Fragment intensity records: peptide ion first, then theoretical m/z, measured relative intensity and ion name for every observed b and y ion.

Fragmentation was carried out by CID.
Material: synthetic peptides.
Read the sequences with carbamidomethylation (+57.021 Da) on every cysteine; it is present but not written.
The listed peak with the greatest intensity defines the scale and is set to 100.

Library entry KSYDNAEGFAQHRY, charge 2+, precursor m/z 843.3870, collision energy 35
338.182 3 y2
439.717 3 y7++
475.241 14 y3
494.225 25 b4
596.778 10 y10++
603.300 15 y4
608.267 2 b5
654.292 7 y11++
674.337 27 y5
674.799 8 b12++
679.305 6 b6
735.823 21 y12++
752.850 53 b13++
779.339 100 y13++
808.347 21 b7
821.405 43 y6
865.369 3 b8
878.427 56 y7
1007.469 29 y8
1012.437 5 b9
1078.506 14 y9
1083.474 10 b10
1192.549 65 y10
1211.533 11 b11
1307.576 8 y11
1348.592 3 b12
1470.640 5 y12
1557.672 7 y13

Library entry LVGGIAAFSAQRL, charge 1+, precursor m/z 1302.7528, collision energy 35
729.429 2 b8
792.436 2 y7
863.473 2 y8
1015.557 2 b11
1033.579 2 y10
1090.600 3 y11
1171.658 18 b12
1189.669 100 y12

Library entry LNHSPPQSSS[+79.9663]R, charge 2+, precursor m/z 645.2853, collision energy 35
228.134 4 b2
365.193 19 b3
452.225 54 b4
474.730 13 b9++
516.181 3 y4
531.722 44 y9++
549.278 7 b5
588.743 5 y10++
741.293 11 y6
774.389 5 b7
838.345 100 y7
861.421 5 b8
925.378 12 y8
948.453 2 b9
1062.436 2 y9

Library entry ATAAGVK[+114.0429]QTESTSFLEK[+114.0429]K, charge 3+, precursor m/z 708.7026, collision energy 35
244.129 4 b3
259.650 1 y3++
315.166 6 b4
357.201 1 b7++
372.188 5 b5
389.251 18 y2
433.243 3 y6++
471.256 10 b6
471.754 5 b9++
483.766 2 y7++
518.293 20 y3
527.282 11 y8++
536.275 4 b10++
579.791 3 b11++
591.804 4 y9++
630.315 3 b12++
631.377 32 y4
642.328 13 y10++
673.831 5 b13++
713.394 2 b7
747.365 4 b14++
778.446 28 y5
803.907 5 b15++
827.426 53 y12++
841.453 6 b8
865.478 24 y6
868.429 7 b16++
876.960 16 y13++
905.471 100 y14++
940.989 66 y15++
942.500 11 b9
966.525 8 y7
976.508 47 y16++
989.497 17 b17++
1027.032 3 y17++
1053.557 14 y8
1071.543 6 b10
1158.575 2 b11
1182.600 3 y9
1283.648 2 y10

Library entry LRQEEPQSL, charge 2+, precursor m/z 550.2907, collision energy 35
219.134 13 y2
270.192 2 b2
441.227 11 b7++
444.245 73 y4
484.743 75 b8++
527.294 10 b4
573.288 3 y5
656.336 100 b5
753.389 2 b6
830.389 3 y7
881.448 31 b7
968.480 2 b8

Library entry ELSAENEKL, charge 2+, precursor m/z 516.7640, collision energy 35
243.134 27 b2
252.145 1 y4++
260.197 40 y2
316.666 1 y5++
330.166 7 b3
352.185 3 y6++
389.239 23 y3
395.701 90 y7++
401.203 4 b4
451.217 41 b8++
452.243 19 y8++
503.282 100 y4
530.246 4 b5
632.325 85 y5
644.289 3 b6
703.362 44 y6
773.331 15 b7
790.394 93 y7
901.426 15 b8
903.478 2 y8

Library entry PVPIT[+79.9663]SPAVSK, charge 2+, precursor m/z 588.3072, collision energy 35
197.128 6 b2
234.145 3 y2
294.181 2 b3
407.265 1 b4
441.720 17 y8++
490.247 100 y9++
501.303 4 y5
539.781 7 y10++
769.349 2 y7
882.433 4 y8
942.470 1 b9
979.486 28 y9

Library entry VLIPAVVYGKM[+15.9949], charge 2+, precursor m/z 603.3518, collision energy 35
213.160 16 b2
326.244 16 b3
351.170 4 y3
440.733 29 y8++
494.334 1 b5
497.276 16 y9++
514.233 7 y4
593.402 3 b6
613.301 6 y5
692.471 5 b7
712.370 3 y6
783.407 2 y7
855.534 4 b8
880.460 100 y8
912.555 1 b9
993.544 10 y9
1040.650 6 b10

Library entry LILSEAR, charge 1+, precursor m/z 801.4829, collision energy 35
227.175 7 b2
246.156 100 y2
340.259 36 b3
375.199 9 y3
427.292 29 b4
462.231 15 y4
556.334 16 b5
575.315 32 y5
627.371 19 b6
688.399 15 y6

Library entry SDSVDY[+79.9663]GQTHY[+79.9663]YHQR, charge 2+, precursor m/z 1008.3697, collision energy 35
303.178 2 y2
440.236 14 y3
504.194 3 b5
542.722 7 y7++
585.709 3 b10++
603.300 34 y4
635.262 2 y9++
707.223 1 b11++
747.223 3 b6
756.776 74 y10++
788.755 3 b12++
814.290 48 y11++
846.329 24 y5
857.285 8 b13++
863.824 8 y12++
907.340 100 y13++
932.303 6 b8
964.854 40 y14++
983.388 22 y6
1033.351 2 b9
1084.436 21 y7
1170.410 8 b10
1212.495 4 y8
1269.516 18 y9
1413.440 18 b11
1512.546 7 y10
1576.503 16 b12
1627.573 1 y11
1713.562 5 b13
1841.620 7 b14

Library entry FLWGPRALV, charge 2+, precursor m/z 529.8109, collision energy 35
231.170 5 y2
261.160 31 b2
399.735 100 y7++
414.729 8 b7++
447.239 21 b3
456.277 4 y8++
458.309 1 y4
471.271 85 b8++
504.261 23 b4
555.361 31 y5
612.383 59 y6
757.414 2 b6
798.462 97 y7
828.452 11 b7
911.546 2 y8
941.536 12 b8

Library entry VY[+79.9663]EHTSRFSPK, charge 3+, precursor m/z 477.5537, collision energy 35
147.113 1 y1
244.166 6 y2
305.107 1 b4++
331.198 3 y3
343.105 35 b2
355.631 2 b5++
361.203 6 y6++
411.727 16 y7++
472.148 100 b3
544.778 90 y9++
550.732 3 b8++
594.248 17 b9++
609.207 6 b4
634.367 8 y5
642.774 19 b10++
666.293 82 y10++
710.255 1 b5
721.399 2 y6
822.447 4 y7
1088.548 1 y9

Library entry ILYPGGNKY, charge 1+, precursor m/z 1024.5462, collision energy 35
481.241 2 y4
538.262 4 y5
601.334 2 b6
635.315 100 y6
715.377 3 b7
798.378 45 y7
843.472 6 b8
911.462 3 y8

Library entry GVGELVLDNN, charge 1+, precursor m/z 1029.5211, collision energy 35
343.161 3 b4
456.245 13 b5
475.215 20 y4
555.314 66 b6
574.283 32 y5
668.398 100 b7
687.367 13 y6
783.425 97 b8
873.431 44 y8
897.468 69 b9
972.500 28 y9